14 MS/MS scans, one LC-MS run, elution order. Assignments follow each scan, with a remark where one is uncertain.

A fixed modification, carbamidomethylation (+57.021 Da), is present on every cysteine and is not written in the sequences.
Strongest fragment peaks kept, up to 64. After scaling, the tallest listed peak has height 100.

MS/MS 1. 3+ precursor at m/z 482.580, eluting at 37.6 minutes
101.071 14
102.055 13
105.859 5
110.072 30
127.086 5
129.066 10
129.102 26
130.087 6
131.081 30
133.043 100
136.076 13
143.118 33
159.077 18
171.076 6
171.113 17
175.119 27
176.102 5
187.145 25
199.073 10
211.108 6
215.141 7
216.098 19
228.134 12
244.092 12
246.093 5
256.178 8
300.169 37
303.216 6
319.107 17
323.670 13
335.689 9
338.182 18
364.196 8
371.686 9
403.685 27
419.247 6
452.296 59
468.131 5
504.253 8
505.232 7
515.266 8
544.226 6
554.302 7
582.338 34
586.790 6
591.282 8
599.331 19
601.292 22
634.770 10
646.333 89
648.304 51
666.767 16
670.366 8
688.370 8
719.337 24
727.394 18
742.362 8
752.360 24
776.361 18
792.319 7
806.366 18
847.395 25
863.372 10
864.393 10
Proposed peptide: RVPVM(ox)AGAGSNNTR (confident)
Mods: oxidation on M5 | Theoretical neutral mass: 1444.7205 Da | Neutral mass: 1444.718 Da
Labelled peaks:
175.119  y1
216.098  int(AGS)
256.178  b2
300.169  b5 2+
335.689  b6 2+
364.196  b7 2+
452.296  b4
504.253  y4
591.282  y5
599.331  b5
648.304  y6
670.366  b6
719.337  y7
727.394  b7
776.361  y8
847.395  y9

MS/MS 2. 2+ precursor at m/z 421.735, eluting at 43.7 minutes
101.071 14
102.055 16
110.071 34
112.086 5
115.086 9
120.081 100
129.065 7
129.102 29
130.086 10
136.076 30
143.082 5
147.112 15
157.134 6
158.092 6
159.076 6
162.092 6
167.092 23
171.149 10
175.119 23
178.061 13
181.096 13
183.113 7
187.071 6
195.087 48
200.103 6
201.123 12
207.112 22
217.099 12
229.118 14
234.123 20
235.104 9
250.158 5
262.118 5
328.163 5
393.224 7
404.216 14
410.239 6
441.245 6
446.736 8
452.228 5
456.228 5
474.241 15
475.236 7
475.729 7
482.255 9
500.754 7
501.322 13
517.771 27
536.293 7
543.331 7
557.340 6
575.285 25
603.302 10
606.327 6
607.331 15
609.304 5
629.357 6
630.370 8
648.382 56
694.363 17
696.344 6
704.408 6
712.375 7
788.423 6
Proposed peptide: GHFNVLR (fairly confident)
Mods: none | Theoretical neutral mass: 841.4559 Da | Neutral mass: 841.455 Da
Labelled peaks:
110.071  imm. H
112.086  imm. R-NH3
120.081  imm. F
158.092  y1-NH3
167.092  a2
175.119  y1
195.087  b2
393.224  y6 2+
648.382  y5

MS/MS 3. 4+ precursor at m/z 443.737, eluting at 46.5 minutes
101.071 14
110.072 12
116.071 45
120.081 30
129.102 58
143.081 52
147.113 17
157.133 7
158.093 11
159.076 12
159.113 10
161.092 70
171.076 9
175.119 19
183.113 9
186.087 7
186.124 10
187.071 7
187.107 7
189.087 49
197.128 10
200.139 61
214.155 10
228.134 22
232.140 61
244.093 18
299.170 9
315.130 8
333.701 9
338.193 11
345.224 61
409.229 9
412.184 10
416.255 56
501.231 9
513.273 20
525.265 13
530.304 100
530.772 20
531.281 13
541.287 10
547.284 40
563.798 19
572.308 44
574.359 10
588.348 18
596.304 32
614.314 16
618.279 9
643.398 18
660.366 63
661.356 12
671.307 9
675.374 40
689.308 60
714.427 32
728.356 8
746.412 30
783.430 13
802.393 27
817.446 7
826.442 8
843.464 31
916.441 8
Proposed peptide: QLGKDAVGDAAASGDLRK (fairly confident)
Mods: none | Theoretical neutral mass: 1770.9224 Da | Neutral mass: 1770.919 Da
Labelled peaks:
101.071  a1
129.102  y1-H2O
147.113  y1
200.139  y3-NH3 2+
214.155  a2
299.170  b3
338.193  y6 2+
409.229  y8 2+
525.265  b5-NH3
530.772  y11 2+
588.348  y5
596.304  b6-NH3
675.374  y6
746.412  y7
817.446  y8
Likely co-fragmented peptide: STGDKEALNAIGR/3 at m/z 444.57, with y1 175.119, b2 189.087, y2 232.140, y3 345.224, y5 530.304, b7 689.308, y7 714.427, b8 802.393, y8 843.464, b9 916.441

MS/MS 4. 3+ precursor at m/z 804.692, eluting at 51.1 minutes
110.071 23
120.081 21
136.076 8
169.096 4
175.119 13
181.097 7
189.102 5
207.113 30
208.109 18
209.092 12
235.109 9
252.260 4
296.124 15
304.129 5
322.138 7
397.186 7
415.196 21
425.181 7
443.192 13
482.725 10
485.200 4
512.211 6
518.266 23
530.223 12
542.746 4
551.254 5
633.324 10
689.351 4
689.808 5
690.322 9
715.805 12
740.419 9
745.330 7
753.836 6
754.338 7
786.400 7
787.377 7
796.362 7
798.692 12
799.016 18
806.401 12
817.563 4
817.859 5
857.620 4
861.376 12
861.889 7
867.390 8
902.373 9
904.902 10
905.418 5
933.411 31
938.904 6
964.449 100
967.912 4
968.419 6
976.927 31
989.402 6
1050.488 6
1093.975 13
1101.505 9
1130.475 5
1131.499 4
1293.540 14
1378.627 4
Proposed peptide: QPSFSGSSQQGGYHPAYDQSQR (confident)
Mods: none | Theoretical neutral mass: 2411.0527 Da | Neutral mass: 2411.054 Da
Labelled peaks:
110.071  imm. H
120.081  imm. F
136.076  imm. Y
169.096  int(PA)
175.119  y1
207.113  int(SF-CO)
208.109  b2-H2O
209.092  b2-NH3
235.109  int(SF)
296.124  b3-NH3
304.129  int(SFS-H2O)
322.138  int(SFS)
443.192  b4-NH3
482.725  y8 2+
518.266  y4
530.223  b5-NH3
542.746  y9-NH3 2+
551.254  y9 2+
689.808  y12 2+
715.805  b14-H2O 2+
745.330  y13-NH3 2+
753.836  y13 2+
754.338  y13 2+ iso1
796.362  y6
798.692  precursor-H2O 3+
799.016  precursor-NH3 3+
817.859  y14 2+
861.376  y15 2+
867.390  y7
904.902  y16 2+
933.411  y17 2+
938.904  b18-H2O 2+
964.449  y8
967.912  y18-H2O 2+
968.419  y18-NH3 2+
976.927  y18 2+
1093.975  y20 2+
1101.505  y9
1130.475  b12-H2O
1293.540  b13-H2O
1378.627  y12

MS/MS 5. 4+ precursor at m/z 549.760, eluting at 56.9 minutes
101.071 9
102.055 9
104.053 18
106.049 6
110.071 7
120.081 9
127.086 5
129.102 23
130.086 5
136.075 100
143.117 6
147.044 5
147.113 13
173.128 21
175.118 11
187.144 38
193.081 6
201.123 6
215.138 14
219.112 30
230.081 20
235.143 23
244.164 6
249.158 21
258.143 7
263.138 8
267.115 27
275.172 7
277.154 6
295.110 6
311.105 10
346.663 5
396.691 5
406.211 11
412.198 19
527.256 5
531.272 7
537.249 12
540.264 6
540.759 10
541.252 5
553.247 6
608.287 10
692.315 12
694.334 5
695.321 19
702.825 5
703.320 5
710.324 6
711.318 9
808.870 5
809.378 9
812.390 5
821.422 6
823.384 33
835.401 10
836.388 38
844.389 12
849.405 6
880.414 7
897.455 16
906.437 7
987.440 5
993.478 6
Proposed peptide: YM(ox)TIAVEKHEEGPSAMMQK (confident)
Mods: oxidation on M2 | Theoretical neutral mass: 2195.0061 Da | Neutral mass: 2195.011 Da
Labelled peaks:
101.071  imm. Q
102.055  imm. E
104.053  imm. M
110.071  imm. H
129.102  y1-H2O
130.086  y1-NH3
136.075  imm. Y
147.113  y1
258.143  y2-NH3
275.172  y2
311.105  b2
396.691  y7 2+
406.211  y3
537.249  y4
608.287  y5
695.321  y6
702.825  b12 2+
703.320  b12 2+ iso1
836.388  y15 2+
849.405  y8

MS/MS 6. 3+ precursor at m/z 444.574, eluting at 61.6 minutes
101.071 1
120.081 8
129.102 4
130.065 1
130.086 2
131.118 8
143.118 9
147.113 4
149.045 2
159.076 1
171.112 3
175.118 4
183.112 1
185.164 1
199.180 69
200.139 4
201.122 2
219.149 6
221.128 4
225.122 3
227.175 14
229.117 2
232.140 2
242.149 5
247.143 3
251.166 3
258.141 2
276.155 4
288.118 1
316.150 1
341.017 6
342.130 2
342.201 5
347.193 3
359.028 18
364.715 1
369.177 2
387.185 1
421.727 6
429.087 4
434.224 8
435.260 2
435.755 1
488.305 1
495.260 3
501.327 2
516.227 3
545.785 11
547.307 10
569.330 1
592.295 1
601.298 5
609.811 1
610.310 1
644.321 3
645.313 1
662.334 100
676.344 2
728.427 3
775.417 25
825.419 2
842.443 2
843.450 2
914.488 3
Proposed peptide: LQTFPEDLGRR (fairly confident)
Mods: none | Theoretical neutral mass: 1330.6993 Da | Neutral mass: 1330.700 Da
Labelled peaks:
101.071  imm. Q
120.081  imm. F
175.118  y1
225.122  b2-NH3
242.149  b2
251.166  y4 2+
421.727  y7 2+
495.260  y8 2+
501.327  y4
545.785  y9 2+
601.298  y10-NH3 2+
609.811  y10 2+
610.310  y10 2+ iso1
825.419  y7-NH3
842.443  y7
843.450  y7 iso1
Likely co-fragmented peptide: LIDLSAEK/2 at m/z 444.75, with y1 147.113, b2 227.175, y2 276.155, b3 342.201, y3 347.193, y4 434.224, y5 547.307, y6 662.334, y7 775.417

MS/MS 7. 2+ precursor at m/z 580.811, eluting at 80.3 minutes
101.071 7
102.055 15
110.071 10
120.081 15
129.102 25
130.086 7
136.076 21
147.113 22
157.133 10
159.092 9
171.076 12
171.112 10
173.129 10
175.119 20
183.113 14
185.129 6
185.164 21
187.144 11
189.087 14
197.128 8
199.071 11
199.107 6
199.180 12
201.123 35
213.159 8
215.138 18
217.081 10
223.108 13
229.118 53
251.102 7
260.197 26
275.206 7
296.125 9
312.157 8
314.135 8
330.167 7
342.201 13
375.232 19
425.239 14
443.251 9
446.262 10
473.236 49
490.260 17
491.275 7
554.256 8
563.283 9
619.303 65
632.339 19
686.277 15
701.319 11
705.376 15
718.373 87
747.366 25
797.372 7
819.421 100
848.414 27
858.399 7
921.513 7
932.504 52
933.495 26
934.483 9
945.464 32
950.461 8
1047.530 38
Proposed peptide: LDLTVEDTVR (confident)
Mods: none | Theoretical neutral mass: 1159.6085 Da | Neutral mass: 1159.607 Da
Labelled peaks:
102.055  imm. E
175.119  y1
187.144  int(LT-CO)
197.128  int(LT-H2O)
201.123  a2
215.138  int(LT)
229.118  b2
312.157  int(DLT-H2O)
330.167  int(DLT)
342.201  b3
375.232  y3
425.239  b4-H2O
443.251  b4
473.236  y4-NH3
490.260  y4
619.303  y5
718.373  y6
819.421  y7
932.504  y8
1047.530  y9
Likely co-fragmented peptide: ESPTDWADLK/2 at m/z 581.27, with y1 147.113, b2 217.081, y2 260.197, b3 314.135, y4 446.262, y5 632.339, y6 747.366, y7 848.414, y8 945.464

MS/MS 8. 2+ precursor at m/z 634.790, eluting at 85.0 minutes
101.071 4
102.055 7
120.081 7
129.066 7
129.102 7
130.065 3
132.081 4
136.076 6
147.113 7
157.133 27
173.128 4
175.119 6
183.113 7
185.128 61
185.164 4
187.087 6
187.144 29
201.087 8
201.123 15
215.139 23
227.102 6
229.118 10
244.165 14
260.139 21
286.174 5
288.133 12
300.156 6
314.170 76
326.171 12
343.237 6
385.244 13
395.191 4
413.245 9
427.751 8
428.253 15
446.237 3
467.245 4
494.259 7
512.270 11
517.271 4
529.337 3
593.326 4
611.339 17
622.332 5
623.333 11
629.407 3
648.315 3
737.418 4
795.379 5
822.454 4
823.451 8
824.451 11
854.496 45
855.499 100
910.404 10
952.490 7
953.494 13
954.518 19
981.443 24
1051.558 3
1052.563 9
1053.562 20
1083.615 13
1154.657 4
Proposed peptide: TWADFMANNAK (fairly confident)
Mods: none | Theoretical neutral mass: 1267.5656 Da | Neutral mass: 1267.565 Da
Labelled peaks:
120.081  imm. F
129.102  y1-H2O
147.113  y1
201.123  y2-NH3
260.139  a2
288.133  b2
446.237  y4
517.271  y5
648.315  y6
795.379  y7
910.404  y8
981.443  y9

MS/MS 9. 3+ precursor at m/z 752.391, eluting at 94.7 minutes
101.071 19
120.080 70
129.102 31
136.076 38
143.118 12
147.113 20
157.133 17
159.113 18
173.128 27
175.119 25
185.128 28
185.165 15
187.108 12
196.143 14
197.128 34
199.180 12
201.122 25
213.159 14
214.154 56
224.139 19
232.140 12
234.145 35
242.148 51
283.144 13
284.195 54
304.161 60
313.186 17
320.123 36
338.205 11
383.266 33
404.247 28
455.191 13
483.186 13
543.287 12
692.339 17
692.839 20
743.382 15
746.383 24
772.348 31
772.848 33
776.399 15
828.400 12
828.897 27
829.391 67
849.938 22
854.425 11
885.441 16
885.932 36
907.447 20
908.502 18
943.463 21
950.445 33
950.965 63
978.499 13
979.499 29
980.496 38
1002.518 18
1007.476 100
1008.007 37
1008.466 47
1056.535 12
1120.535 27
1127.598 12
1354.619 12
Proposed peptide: QLISDFNASQDKYELVGISK (fairly confident)
Mods: none | Theoretical neutral mass: 2254.1481 Da | Neutral mass: 2254.151 Da
Labelled peaks:
101.071  a1
120.080  imm. F
129.102  y1-H2O
136.076  imm. Y
147.113  y1
214.154  a2
224.139  b2-H2O
234.145  y2
242.148  b2
338.205  b3-NH3
383.266  int(LVGI)
404.247  y4
746.383  precursor-H2O 3+
776.399  y14 2+
849.938  y15 2+
907.447  y16 2+
908.502  y8
950.965  y17 2+

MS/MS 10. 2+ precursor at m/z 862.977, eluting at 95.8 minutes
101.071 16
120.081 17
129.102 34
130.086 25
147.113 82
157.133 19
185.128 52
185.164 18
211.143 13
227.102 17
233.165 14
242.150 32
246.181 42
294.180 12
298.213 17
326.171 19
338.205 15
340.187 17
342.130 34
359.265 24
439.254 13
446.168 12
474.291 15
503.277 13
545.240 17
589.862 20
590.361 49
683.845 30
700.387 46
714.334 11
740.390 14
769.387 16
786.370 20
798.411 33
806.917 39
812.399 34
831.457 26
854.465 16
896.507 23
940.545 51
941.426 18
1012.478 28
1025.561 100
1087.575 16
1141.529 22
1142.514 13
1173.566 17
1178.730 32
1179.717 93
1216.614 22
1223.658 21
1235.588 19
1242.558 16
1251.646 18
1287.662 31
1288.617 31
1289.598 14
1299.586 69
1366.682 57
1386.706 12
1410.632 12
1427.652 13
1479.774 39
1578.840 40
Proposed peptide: VGEVLRELEPEDLVK (fairly confident)
Mods: none | Theoretical neutral mass: 1723.9356 Da | Neutral mass: 1723.939 Da
Labelled peaks:
129.102  a2
130.086  y1-NH3
147.113  y1
246.181  y2
340.187  int(LEP)
342.130  int(PED)
359.265  y3
474.291  y4
683.845  b12 2+
700.387  y6
740.390  b13 2+
812.399  y7-NH3
854.465  precursor-NH3 2+
1025.561  b9
1223.658  a11
1251.646  b11
1366.682  b12
1479.774  b13
1578.840  b14
Likely co-fragmented peptide: IALQGTEAEGM(ox)SNLFK/2 at m/z 862.93, with b2 185.128, y2 294.180, b3 298.213, y9 1012.478, y11 1242.558, y12 1299.586, y13 1427.652

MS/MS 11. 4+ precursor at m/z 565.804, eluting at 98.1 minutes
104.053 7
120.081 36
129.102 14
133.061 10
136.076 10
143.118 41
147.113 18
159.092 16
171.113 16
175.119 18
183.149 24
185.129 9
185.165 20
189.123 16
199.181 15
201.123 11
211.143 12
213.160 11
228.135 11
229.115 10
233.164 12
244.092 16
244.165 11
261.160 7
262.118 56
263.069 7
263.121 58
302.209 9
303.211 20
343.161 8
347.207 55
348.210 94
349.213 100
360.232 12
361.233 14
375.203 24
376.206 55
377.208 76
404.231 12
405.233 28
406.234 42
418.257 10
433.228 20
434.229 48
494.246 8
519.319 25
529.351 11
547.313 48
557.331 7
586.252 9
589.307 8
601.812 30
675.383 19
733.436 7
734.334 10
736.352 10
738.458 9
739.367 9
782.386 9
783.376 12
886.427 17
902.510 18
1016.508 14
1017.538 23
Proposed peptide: GLPIVLISHNM(ox)PHVFEVADR (tentative)
Neutral mass: 2259.187 Da
Labelled peaks:
104.053  imm. M
120.081  imm. F
143.118  a2
171.113  b2
175.119  y1
734.334  y12 2+
736.352  y6
Likely co-fragmented peptide: IDNLTQWLK/2 at m/z 565.81, with y1 147.113, b3 343.161, y5 675.383, y7 902.510, y8 1017.538

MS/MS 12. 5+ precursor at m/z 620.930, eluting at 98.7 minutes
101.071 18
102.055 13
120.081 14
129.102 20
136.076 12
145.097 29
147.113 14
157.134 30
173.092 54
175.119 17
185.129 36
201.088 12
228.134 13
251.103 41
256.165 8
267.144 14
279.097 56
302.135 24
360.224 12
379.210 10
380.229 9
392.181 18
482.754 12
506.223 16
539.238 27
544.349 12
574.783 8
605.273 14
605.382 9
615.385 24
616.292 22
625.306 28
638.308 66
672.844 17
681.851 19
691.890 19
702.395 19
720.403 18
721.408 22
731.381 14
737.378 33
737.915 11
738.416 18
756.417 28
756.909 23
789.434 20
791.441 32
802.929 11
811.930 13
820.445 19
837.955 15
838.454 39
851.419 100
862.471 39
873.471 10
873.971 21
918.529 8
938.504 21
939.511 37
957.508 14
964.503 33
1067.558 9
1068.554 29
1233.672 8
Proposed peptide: DDLEKAPHLETIVQESDRPQLAAALAAAK (fairly confident)
Mods: none | Theoretical neutral mass: 3099.6200 Da | Neutral mass: 3099.614 Da
Labelled peaks:
101.071  imm. Q
102.055  imm. E
129.102  y1-H2O
145.097  y3 2+
147.113  y1
256.165  int(LAA)
360.224  y4
544.349  y6
574.783  b10 2+
615.385  y7
625.306  b11 2+
672.844  b12-H2O 2+
681.851  b12 2+
691.890  y14 2+
731.381  b13 2+
756.417  y15 2+
811.930  y16-NH3 2+
820.445  y16 2+
851.419  b15-NH3 2+
Likely co-fragmented peptide: DYINVVCGFR/2 at m/z 621.80, with y1 175.119, b2 279.097, y3 379.210, b3 392.181, b4 506.223, y4 539.238, y5 638.308, y6 737.378, y8 964.503

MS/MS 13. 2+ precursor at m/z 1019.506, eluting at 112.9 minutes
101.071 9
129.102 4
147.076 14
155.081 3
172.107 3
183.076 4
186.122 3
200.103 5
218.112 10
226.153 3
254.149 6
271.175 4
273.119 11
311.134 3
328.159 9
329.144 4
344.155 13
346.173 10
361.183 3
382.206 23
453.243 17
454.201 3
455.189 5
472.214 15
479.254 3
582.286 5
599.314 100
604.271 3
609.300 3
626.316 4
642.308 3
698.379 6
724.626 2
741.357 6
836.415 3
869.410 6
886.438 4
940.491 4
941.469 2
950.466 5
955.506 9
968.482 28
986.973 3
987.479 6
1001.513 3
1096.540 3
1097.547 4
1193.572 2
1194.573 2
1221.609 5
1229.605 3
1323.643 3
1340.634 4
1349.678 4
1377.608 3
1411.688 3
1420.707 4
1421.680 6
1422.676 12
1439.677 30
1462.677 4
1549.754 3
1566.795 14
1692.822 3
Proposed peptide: SGQAQPGPLNFDQVPGVQAQ (confident)
Mods: none | Theoretical neutral mass: 2036.9916 Da | Neutral mass: 2036.997 Da
Labelled peaks:
101.071  imm. Q
147.076  y1
155.081  int(PG)
200.103  y2-H2O
218.112  y2
254.149  int(VPG)
273.119  b3
328.159  y3-H2O
329.144  y3-NH3
344.155  b4
346.173  y3
382.206  int(GPLN)
453.243  int(PGVQA)
454.201  b5-H2O
455.189  b5-NH3
472.214  b5
582.286  y6-NH3
599.314  y6
698.379  y7
836.415  b9
941.469  y9
950.466  b10
1097.547  b11
1194.573  b12-H2O
1340.634  b13
1411.688  a14
1421.680  b14-H2O
1422.676  b14-NH3
1439.677  b14
1549.754  y15-NH3
1566.795  y15
1692.822  b17

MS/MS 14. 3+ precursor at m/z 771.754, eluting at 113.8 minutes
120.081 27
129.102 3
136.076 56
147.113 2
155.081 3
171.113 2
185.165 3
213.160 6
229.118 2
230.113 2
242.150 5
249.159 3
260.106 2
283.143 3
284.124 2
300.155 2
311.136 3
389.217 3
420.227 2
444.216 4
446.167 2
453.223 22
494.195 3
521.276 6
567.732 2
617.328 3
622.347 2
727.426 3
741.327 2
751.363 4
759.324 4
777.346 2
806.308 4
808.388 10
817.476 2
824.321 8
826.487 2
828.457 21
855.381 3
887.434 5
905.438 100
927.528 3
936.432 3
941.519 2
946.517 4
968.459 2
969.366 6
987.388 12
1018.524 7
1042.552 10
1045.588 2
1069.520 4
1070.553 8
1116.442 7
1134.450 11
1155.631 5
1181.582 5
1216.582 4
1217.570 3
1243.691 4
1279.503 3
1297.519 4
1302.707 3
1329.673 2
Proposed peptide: RFQPVVVDEPTVEDTISILR (fairly confident)
Mods: none | Theoretical neutral mass: 2312.2376 Da | Neutral mass: 2312.240 Da
Labelled peaks:
120.081  imm. F
622.347  y11 2+
727.426  b6
817.476  y7
826.487  b7
941.519  b8
946.517  y8
1045.588  y9
1070.553  b9
1243.691  y11
Likely co-fragmented peptide: VCDAYGTGYFYIPGTETCLK/3 at m/z 772.35, with y1 147.113, b2 260.106, y3 420.227, b4 446.167, y4 521.276, y6 751.363, y7 808.388, b8 824.321, y8 905.438, b9 987.388, y9 1018.524, b10 1134.450, y10 1181.582, b11 1297.519

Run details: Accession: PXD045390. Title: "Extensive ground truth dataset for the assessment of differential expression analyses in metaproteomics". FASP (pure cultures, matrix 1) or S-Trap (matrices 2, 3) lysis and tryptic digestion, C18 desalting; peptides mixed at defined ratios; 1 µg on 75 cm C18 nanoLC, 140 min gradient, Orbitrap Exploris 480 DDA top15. The protease here was trypsin. Recorded with HCD fragmentation (instrument: Orbitrap Exploris 480).